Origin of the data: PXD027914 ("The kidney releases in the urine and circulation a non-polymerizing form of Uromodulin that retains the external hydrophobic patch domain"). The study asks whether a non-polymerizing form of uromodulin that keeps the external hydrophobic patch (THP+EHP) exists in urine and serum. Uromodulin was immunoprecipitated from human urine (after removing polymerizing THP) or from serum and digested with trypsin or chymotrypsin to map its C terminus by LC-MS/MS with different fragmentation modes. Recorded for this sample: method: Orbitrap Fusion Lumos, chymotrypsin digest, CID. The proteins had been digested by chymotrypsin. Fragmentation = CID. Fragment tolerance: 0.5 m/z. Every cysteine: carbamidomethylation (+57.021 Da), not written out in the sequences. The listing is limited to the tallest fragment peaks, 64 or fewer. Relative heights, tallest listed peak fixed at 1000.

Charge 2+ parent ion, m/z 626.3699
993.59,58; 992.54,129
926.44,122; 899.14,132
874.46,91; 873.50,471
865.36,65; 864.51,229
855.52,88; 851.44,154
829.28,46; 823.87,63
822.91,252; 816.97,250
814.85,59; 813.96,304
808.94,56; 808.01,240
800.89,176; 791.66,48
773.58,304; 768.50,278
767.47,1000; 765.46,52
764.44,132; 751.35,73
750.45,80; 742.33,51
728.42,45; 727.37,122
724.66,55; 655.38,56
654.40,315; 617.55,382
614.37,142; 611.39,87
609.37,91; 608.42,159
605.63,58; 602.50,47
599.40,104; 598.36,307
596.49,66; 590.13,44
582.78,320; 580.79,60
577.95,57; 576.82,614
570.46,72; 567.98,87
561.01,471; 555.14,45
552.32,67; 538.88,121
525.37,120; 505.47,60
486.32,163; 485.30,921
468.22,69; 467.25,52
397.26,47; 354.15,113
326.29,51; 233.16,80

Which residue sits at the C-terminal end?
L/I = leucine or isoleucine.

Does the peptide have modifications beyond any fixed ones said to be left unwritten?
None.

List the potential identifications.
- VLLAQELPQQL [0.99]

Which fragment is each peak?
767.47 b7
485.30 y4
617.55 precursor-H2O^2+
654.40 b6
598.36 y5
768.50 b7 13C
864.51 b8
486.32 y4 13C
992.54 b9
926.44 y8
727.37 y6
525.37 b5
599.40 y5 13C
855.52 y7
750.45 b7-NH3
468.22 y4-NH3
865.36 b8 13C
993.59 b9 13C
655.38 b6 13C
467.25 y4-H2O
326.29 b3
397.26 b4
728.42 y6 13C

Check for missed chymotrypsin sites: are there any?
Uncut after L2 and L3; total 2.

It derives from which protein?
Complement C1r subcomponent-like protein (C1RL, Q9NZP8), residues 42 to 52.

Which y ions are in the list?
y4, y5, y6, y7 and y8.

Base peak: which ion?
The ion observed at m/z 767.47 is b7. It represents the first 7 residues (VLLAQEL), charge 1+.